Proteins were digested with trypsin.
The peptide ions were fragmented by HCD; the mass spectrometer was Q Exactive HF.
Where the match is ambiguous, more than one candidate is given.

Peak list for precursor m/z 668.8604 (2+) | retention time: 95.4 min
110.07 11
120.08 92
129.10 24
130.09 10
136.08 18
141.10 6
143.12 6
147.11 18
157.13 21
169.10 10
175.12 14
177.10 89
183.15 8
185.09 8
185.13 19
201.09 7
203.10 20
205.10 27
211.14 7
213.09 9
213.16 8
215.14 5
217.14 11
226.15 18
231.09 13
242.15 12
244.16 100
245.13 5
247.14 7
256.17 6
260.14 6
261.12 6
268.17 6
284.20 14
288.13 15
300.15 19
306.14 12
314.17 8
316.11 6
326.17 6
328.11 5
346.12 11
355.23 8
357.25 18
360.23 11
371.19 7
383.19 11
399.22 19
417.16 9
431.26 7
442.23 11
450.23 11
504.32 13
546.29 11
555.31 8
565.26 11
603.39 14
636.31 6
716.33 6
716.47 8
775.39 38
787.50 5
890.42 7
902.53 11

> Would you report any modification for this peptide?
No reportable modification.

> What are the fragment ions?
y(2) (244.16) | imm F (120.08) | a(2) (177.10) | b(2) (205.10) | y(1)-H2O (129.10) | int. AI-CO (157.13) | int. AI (185.13) | int. DAI (300.15) | int. DAIV (399.22) | y(2)-H2O (226.15) | y(1) (147.11) | y(3) (357.25) | b(3)-H2O (288.13) | y(5) (603.39) | int. AIV (284.20) | y(4) (504.32) | b(3) (306.14) | y(8) (902.53) | int. IVF (360.23) | int. TED (346.12) | y(1)-NH3 (130.09) | int. TEDA (417.16) | int. IV (213.16) | int. LP-CO (183.15) | y(6) (716.47) | int. VF (247.14) | int. LP (211.14) | int. AIVF (431.26) | int. EDA (316.11) | b(7)-H2O (716.33) | y(7) (787.50) | int. TED-H2O (328.11)

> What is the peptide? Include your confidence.
  GFTEDAIVFLPK: confident